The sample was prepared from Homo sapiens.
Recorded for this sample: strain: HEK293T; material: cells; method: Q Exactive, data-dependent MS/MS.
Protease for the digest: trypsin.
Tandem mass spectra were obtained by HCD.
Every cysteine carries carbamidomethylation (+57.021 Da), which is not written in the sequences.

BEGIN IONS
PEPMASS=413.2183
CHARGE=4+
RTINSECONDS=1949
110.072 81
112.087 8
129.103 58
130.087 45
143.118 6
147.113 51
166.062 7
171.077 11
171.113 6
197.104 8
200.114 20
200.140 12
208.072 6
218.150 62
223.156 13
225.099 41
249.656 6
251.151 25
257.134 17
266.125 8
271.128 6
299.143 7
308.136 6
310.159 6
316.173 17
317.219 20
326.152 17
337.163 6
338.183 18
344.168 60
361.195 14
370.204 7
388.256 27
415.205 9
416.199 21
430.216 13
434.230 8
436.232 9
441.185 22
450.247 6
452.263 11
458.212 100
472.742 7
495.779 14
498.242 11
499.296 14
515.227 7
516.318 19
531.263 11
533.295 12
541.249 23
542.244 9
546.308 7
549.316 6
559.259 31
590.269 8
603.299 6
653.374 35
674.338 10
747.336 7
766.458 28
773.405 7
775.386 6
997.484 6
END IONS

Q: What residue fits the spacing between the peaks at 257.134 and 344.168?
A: gap=87.034; residue=serine (S); residue mass=87.032

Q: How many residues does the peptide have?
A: Peptide length = 15 residues.

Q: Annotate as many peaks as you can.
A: 147.113 [y1 +K], 218.150 [y2 +A], 317.219 [y3 +V], 388.256 [y4 +A], 516.318 [y5 +Q], 653.374 [y6 +H], 766.458 [y7 +L], 452.263 [y8^2+ +H], 495.779 [y9^2+ +S], 546.308 [y10^2+ +T], 436.232 [y12^3+ +NT], 200.114 [b1 +(carb)-R], 257.134 [b2 +G], 344.168 [b3 +S], 458.212 [b4 +N], 559.259 [b5 +T], 747.336 [b7 +TS], 997.484 [b9 +HL], 129.103 [y1-H2O], 130.087 [y1-NH3], 200.140 [y2-H2O], 441.185 [b4-NH3], 541.249 [b5-H2O], 271.128 [b5-H2O^2+], 316.173 [a3], 430.216 [a4], 531.263 [a5], 143.118 [int AV-CO], 171.113 [int AV], 197.104 [int SH-CO], 223.156 [int HL-CO], 225.099 [int SH], 251.151 [int HL], 266.125 [int HQ], 337.163 [int HQA], 338.183 [int SHL], 450.247 [int LHQA], 110.072 [imm. H], 112.087 [imm. R-NH3]

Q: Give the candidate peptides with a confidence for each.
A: (carb)-RGSNTTSHLHQAVAK (confidence 99%)

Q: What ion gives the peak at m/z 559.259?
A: The signal at m/z 559.259 is annotated b5: the first 5 residues (RGSNT), charge 1+.

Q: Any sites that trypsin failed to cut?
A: Uncut after R1; total 1.

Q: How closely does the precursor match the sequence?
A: Calculation gives m/z 413.2171, hence an error of +2.9 ppm.

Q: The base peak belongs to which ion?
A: The signal at m/z 458.212 corresponds to b4, namely the first 4 residues (RGSN), charge 1+.